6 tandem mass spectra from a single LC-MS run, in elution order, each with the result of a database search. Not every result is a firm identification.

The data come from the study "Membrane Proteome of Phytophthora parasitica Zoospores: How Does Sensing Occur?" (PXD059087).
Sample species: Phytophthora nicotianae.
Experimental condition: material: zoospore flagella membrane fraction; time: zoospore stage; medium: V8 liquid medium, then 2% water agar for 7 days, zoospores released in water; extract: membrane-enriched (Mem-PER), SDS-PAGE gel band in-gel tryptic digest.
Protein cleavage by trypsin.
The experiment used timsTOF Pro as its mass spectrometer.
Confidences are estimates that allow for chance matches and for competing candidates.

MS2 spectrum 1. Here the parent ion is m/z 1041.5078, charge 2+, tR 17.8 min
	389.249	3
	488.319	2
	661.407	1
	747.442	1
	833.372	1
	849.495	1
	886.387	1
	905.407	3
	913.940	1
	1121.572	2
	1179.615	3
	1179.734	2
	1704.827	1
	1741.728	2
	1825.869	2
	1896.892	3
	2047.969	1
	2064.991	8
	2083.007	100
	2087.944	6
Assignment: SVASSTNDAAGDGTTSATVLTR (weak)
Precursor neutral mass: 2081.001 Da
Peak labels: 389.249 y3, 488.319 y4, 747.442 y7, 1121.572 y11, 833.372 b9, 886.387 b10-H2O

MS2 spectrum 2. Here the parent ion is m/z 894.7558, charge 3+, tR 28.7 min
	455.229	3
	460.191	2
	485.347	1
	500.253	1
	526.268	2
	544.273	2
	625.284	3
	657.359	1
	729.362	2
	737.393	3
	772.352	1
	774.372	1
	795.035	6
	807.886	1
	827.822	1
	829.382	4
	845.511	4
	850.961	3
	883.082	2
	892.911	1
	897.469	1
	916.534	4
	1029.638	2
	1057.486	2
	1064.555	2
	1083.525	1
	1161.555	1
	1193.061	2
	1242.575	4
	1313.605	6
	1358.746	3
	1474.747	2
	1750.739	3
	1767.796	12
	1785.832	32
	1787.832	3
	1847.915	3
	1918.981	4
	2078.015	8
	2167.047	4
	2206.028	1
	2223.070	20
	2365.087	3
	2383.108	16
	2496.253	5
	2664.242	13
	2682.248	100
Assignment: EGIC[Carbamidomethyl]GSC[Carbamidomethyl]AM[Oxidation]NIDGGNTLAC[Carbamidomethyl]LSPIKK (strong)
Intensity explained: 55%
Precursor neutral mass: 2681.246 Da
Peak labels: 485.347 y4, 916.534 y8, 1358.746 y13, 737.393 y14++, 850.961 y16++, 1918.981 y18, 1083.525 y20++, 2223.070 y21, 2383.108 y22, 795.035 y22+++, 460.191 b4, 2206.028 y21-NH3, 2365.087 y22-H2O, 2682.248 parent

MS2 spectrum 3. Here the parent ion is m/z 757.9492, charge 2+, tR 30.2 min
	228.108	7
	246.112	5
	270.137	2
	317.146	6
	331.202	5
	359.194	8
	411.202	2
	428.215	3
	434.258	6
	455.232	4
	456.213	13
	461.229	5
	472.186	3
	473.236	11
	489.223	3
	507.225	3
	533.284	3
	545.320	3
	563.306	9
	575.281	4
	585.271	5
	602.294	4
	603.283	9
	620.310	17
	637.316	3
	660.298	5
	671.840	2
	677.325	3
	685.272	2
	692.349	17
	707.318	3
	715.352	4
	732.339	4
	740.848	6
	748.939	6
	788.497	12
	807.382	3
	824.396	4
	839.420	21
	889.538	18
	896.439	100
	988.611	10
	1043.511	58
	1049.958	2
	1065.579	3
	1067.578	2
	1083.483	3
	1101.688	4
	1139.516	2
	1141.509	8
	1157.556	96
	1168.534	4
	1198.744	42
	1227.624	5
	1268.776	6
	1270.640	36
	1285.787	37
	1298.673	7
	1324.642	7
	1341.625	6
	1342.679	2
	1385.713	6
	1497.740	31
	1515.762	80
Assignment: TQSPIVTGTSVIALK (strong)
Intensity explained: 17%
Precursor neutral mass: 1513.884 Da
Peak labels: 788.497 y8, 889.538 y9, 988.611 y10, 1101.688 y11, 1198.744 y12, 1285.787 y13, 317.146 b3, 748.939 parent-H2O++
Likely interfering peptide: SSAINFGFEESSIK, charge 2, m/z 758.37; its peaks: 359.194 b4, 473.236 b5, 563.306 y5, 620.310 b6, 677.325 b7, 692.349 y6, 824.396 b8, 839.420 y7, 896.439 y8, 1043.511 y9, 1157.556 y10, 1270.640 y11

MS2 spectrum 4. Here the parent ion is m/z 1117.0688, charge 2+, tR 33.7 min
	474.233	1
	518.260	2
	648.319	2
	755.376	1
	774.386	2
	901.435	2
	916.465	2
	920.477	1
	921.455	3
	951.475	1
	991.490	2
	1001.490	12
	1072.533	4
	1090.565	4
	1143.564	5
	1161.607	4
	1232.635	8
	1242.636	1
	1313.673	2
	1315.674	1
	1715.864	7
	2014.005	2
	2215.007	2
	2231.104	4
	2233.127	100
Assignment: AFLADPSAFAVAAPAGGAAATEEK (strong)
Intensity explained: 90%
Precursor neutral mass: 2232.123 Da
Peak labels: 648.319 y6, 1001.490 y11, 1072.533 y12, 1143.564 y13, 1242.636 y14, 1313.673 y15, 1715.864 y19, 951.475 y21++, 518.260 b5, 991.490 b10, 1090.565 b11, 1161.607 b12, 1232.635 b13, 755.376 b8-H2O, 2233.127 parent, 474.233 PSAFA internal

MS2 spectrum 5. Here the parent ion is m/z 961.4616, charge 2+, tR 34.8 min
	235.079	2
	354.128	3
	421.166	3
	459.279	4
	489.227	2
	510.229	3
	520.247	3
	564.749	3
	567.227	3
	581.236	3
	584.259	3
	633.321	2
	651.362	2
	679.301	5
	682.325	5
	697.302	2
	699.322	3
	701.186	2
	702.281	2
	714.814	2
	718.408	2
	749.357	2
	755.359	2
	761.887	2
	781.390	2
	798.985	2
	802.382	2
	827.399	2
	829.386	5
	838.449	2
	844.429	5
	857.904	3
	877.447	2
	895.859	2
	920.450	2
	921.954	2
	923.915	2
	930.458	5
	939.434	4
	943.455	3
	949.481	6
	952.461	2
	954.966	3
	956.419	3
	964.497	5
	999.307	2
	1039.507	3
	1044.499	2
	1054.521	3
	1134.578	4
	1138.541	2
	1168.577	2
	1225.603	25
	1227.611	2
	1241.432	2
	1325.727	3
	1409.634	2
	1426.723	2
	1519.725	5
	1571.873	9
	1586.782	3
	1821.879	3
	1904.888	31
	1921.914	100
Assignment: M[Oxidation]STTFIGNSTAIQEMFK (strong)
Intensity explained: 48%
Precursor neutral mass: 1920.909 Da
Peak labels: 682.325 y5, 1054.521 y9, 1168.577 y10, 1225.603 y11, 1586.782 y14, 844.429 y15++, 235.079 b2, 949.481 y8-H2O, 520.247 b5-CH4SO, 679.301 b6-H2O, 952.461 parent-H2O++, 1921.914 parent

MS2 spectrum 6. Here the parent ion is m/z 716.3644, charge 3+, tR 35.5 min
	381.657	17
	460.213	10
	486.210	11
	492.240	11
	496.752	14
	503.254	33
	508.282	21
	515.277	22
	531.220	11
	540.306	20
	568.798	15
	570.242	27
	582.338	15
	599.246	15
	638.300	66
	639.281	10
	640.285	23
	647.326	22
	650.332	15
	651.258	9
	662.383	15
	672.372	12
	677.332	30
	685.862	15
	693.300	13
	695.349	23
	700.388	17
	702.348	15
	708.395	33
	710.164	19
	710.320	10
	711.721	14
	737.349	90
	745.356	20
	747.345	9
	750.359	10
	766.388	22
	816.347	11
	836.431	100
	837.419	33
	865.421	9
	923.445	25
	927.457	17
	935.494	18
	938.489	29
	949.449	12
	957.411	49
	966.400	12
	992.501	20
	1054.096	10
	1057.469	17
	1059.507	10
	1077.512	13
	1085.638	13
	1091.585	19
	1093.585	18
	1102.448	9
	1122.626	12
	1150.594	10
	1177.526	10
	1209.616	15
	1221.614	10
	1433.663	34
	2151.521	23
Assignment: GM[Oxidation]ALNLEPDVVGVVVFSNDR (strong)
Intensity explained: 29%
Precursor neutral mass: 2146.071 Da
Peak labels: 638.300 y5, 737.349 y6, 836.431 y7, 935.494 y8, 992.501 y9, 496.752 y9++, 1091.585 y10, 766.388 y14++, 745.356 b7, 486.210 b5-NH3